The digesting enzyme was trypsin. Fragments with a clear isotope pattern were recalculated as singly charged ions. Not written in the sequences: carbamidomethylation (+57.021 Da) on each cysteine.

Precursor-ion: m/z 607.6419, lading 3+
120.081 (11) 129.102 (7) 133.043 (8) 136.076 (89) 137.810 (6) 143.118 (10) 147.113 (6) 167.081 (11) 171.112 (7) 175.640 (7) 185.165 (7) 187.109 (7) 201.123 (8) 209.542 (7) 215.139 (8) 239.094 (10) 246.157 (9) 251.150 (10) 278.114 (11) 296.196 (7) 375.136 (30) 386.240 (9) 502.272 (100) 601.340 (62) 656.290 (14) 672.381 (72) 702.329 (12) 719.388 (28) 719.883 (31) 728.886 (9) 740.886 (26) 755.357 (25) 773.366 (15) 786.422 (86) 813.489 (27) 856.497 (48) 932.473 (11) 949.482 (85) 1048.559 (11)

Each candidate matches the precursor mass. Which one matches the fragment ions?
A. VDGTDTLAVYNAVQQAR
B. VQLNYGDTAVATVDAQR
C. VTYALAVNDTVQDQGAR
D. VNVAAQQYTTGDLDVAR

Answer: A (VDGTDTLAVYNAVQQAR).

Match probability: 99%
Assigned peaks: [(502.272, "y(4)"), (136.076, "Imm-Y"), (786.422, "y(7)"), (949.482, "y(8)"), (672.381, "y(6)"), (601.340, "y(5)"), (755.357, "b(8)-18"), (773.366, "b(8)"), (702.329, "b(7)"), (1048.559, "y(9)"), (278.114, "YN internal"), (143.118, "AV-28 internal"), (246.157, "y(2)"), (215.139, "TL internal"), (171.112, "AV internal"), (187.109, "a(2)")]